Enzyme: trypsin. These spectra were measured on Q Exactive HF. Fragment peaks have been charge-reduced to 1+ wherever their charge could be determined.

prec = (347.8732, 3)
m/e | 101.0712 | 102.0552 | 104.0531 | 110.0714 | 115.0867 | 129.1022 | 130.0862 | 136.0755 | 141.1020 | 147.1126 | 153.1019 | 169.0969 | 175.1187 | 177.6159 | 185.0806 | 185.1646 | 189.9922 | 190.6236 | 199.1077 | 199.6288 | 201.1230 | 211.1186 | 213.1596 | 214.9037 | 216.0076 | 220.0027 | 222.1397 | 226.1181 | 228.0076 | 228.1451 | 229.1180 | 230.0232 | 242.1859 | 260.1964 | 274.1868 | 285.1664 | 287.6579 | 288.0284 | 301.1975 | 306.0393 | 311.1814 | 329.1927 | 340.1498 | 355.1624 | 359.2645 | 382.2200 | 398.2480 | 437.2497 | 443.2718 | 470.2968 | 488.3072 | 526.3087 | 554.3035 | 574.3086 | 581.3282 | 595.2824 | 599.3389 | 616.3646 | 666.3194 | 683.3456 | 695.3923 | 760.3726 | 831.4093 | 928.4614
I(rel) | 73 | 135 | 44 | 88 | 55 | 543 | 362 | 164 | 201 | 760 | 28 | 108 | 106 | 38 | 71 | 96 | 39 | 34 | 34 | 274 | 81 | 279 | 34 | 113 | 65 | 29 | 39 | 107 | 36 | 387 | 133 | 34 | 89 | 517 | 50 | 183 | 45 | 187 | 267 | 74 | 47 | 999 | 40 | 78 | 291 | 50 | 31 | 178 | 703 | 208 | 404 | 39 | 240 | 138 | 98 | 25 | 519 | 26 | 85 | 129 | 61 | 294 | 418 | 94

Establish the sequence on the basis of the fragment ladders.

The precursor sits at m/z 347.8732 with charge 3+, so the neutral mass is 1040.598 Da.

y series, C-terminal residue first, counted from water plus a proton (19.018):
y1 147.1126: +128.0948 = K
y2 260.1964: +113.0838 = L/I
y3 359.2645: +99.0681 = V
y4 488.3072: +129.0427 = E
y5 616.3646: +128.0574 = Q
Intact peptide (MH+) less the final y ion: 425.24 = residues left unassigned

Starting from a proton (1.007), the b series reads from the N-terminus:
b2 228.1451: +227.1378 = a gap (could be A + R, or L/I + N, or Q + V, in either order)
b3 329.1927: +101.0476 = T
b5 554.3035: +225.1108 = a gap (could be P + Q, in either order)
b6 683.3456: +129.0421 = E
End of the b ladder to MH+ - H2O: 340.25 = residues left unassigned

Across the two ladders, b 329.1927 to the complement of y 616.3646: 97.06 = P

Together the steps give {227.1378}TPQEVLK, with each open stretch written as its mass. I and L are not distinguished.

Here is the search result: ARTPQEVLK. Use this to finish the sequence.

AR weighs 227.138, for the gap of 227.1378.
Total: 1040.598 Da calculated, 1040.598 Da from the precursor.

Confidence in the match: firm
Ions assigned: 147.1126 -> y1, 260.1964 -> y2, 359.2645 -> y3, 488.3072 -> y4, 616.3646 -> y5, 228.1451 -> b2, 329.1927 -> b3, 554.3035 -> b5, 683.3456 -> b6, 129.1022 -> y1-18, 130.0862 -> y1-17, 242.1859 -> y2-18, 470.2968 -> y4-18, 599.3389 -> y5-17, 211.1186 -> b2-17, 311.1814 -> b3-18, 666.3194 -> b6-17, 301.1975 -> a3, 526.3087 -> a5, 185.1646 -> internal-VL-28, 199.1077 -> internal-TP, 201.1230 -> internal-EV-28, 213.1596 -> internal-VL, 226.1181 -> internal-PQ, 229.1180 -> internal-EV, 355.1624 -> internal-PQE, 101.0712 -> Q immonium, 102.0552 -> E immonium